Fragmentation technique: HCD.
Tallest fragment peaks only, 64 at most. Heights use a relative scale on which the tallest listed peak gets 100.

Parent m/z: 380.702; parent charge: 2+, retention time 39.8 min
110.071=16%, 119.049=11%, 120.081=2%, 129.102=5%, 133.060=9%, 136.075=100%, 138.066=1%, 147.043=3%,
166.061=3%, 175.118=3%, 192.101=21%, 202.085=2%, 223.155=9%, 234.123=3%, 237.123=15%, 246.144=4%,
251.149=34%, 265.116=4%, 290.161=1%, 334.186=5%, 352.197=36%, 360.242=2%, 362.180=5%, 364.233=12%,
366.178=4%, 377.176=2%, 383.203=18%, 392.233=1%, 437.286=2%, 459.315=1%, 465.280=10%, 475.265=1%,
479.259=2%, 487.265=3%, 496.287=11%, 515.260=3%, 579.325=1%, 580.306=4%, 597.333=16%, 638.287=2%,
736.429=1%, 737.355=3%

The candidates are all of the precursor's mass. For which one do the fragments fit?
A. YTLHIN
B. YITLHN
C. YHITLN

Candidate A.

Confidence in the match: 99%
Peak identities: 136.075 [immonium Y] | 352.197 [int TLH] | 251.149 [int LH] | 383.203 [y_3] | 597.333 [y_5] | 110.071 [immonium H] | 237.123 [a_2] | 364.233 [int LHI] | 496.287 [y_4] | 465.280 [int TLHI] | 223.155 [int LH-CO] | 133.060 [y_1] | 334.186 [int TLH-H2O] | 580.306 [y_5-NH3] | 366.178 [y_3-NH3] | 246.144 [y_2] | 265.116 [b_2] | 515.260 [b_4] | 487.265 [a_4] | 479.259 [y_4-NH3] | 579.325 [y_5-H2O]